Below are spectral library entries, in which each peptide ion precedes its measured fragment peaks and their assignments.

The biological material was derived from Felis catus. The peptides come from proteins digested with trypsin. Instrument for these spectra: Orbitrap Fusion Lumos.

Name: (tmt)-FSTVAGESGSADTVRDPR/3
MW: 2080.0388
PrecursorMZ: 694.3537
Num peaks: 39
158.092 13 y1-NH3
175.118 136 y1
230.170 65 intact tag
254.160 22 y2-H2O
255.144 48 y2-NH3
272.171 801 y2
349.243 22 a1
377.238 32 b1
400.266 13
464.269 23 b2
472.250 61 int. DTVR
565.317 33 b3
636.390 11 a4
664.385 35 b4
735.422 33 b5
792.444 15 b6
847.930 19 b15^2+
848.429 47
869.448 45
869.951 236
883.932 19
889.398 20
896.937 38 b16-NH3^2+
905.441 153 b16^2+
905.943 999
921.485 30 b7
1076.463 17
1146.499 17
1147.500 23
1246.570 10
1338.632 17 b12
1339.633 31
1362.662 12
1433.644 13
1434.645 28
1581.731 15
1652.747 18
1653.749 24
1656.761 20
Confidence: very high, 99%

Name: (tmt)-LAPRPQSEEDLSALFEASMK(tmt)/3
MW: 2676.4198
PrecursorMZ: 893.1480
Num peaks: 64
110.071 99
120.080 125 immonium F
136.075 71
138.055 55
175.119 99
178.241 59
188.159 50
204.086 85
230.170 640 intact tag
248.180 118
315.259 221 a1
331.217 61
343.254 376 b1
376.275 512 y1
385.721 46
414.291 80 b2
421.062 46
430.285 61
440.234 47
456.337 308
476.085 44
489.257 50
489.360 97
504.333 47
507.316 85 y2
519.747 59
543.583 51
589.323 59
594.346 121 y3
650.418 48 b4-NH3
651.327 66
665.384 167 y4
676.853 458 b10^2+
723.460 81
724.637 47
733.394 138 b11^2+
740.914 61
750.395 105
767.902 141 b12-H2O^2+
776.910 191 b12^2+
794.426 157 y5
798.429 84
800.438 71
803.424 118 b13-H2O^2+
812.428 315 b13^2+
821.432 67
822.524 53
852.008 74
860.923 86
861.014 999
868.427 59
868.971 253 b14^2+
941.492 230 y6
1012.980 127
1054.577 56 y7
1103.489 57
1121.511 51
1126.609 50
1260.648 106
1278.672 48
1329.585 584
1352.698 70 b10
1442.666 51
1627.805 59
Confidence: very high, 99%

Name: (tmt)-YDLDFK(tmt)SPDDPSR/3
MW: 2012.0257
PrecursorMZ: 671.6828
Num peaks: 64
110.071 48
120.080 53 immonium F
175.118 169 y1
178.239 45
185.092 20 int. SP
230.169 236 intact tag
240.134 47
245.123 23 y2-NH3
248.180 53
262.118 99
311.182 41
341.192 62 y3-H2O
342.177 50 y3-NH3
359.203 999 y3
361.186 62
376.275 92
393.232 45 b1
420.218 28
447.312 24
474.230 116 y4
489.359 33
508.259 136 b2
586.413 25
620.852 77 b6^2+
639.336 135 y9^2+
643.433 23
644.433 26
650.372 40
655.365 22 b7-H2O^2+
660.348 27
664.369 80 b7^2+
665.676 23 prec-H2O^3+
686.309 29 y6
714.400 26
734.411 27
736.370 265 b4
740.485 141
741.488 152
753.391 59 y11^2+
770.406 224 b9^2+
773.340 21 y7
791.925 23
804.441 34
810.910 22 y12^2+
818.911 21 b10-H2O^2+
820.362 21
827.420 20
827.919 954 b10^2+
852.514 21
879.479 41
883.438 28 b5
892.438 22
919.469 125
919.952 39
927.955 45
928.456 112
1003.482 23
1004.485 29
1034.499 22
1076.558 32
1147.572 48
1263.620 22
1497.702 48
1500.714 44
Confidence: very high, 99%

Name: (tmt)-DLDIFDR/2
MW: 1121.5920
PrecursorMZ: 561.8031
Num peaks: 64
101.071 21
102.055 28
110.071 79
112.087 46 immonium R-NH3
115.086 26
116.070 42
120.080 202 immonium F
136.075 52
158.055 35
158.092 99 y1-NH3
175.118 712 y1
178.237 48
188.159 23
213.086 22
229.117 25 int. LD
230.170 225 intact tag
248.180 113
263.102 31 int. FD
273.119 100 y2-NH3
273.212 36
290.146 27 y2
303.177 29
345.196 215 b1
376.275 195
377.239 26
420.187 82 y3-NH3
430.285 41 a2
437.213 27 y3
447.312 23
458.280 85 b2
475.307 23
475.344 26
489.359 39
491.280 52
501.321 29
504.331 35
509.768 26
533.269 22 y4-NH3
546.380 55
550.297 554 y4
552.797 64 prec-H2O^2+
573.307 999 b3
592.330 32
600.317 40
610.377 20
618.329 72
643.868 22
658.399 42 a4
665.323 51 y5
686.390 359 b4
699.392 25
716.448 23
717.395 30
778.407 274 y6
805.464 51 a5
833.457 117 b5
846.436 50
893.434 89
947.442 24
948.482 423 b6
950.453 29
964.470 133
965.472 308
968.478 183
Confidence: very high, 99%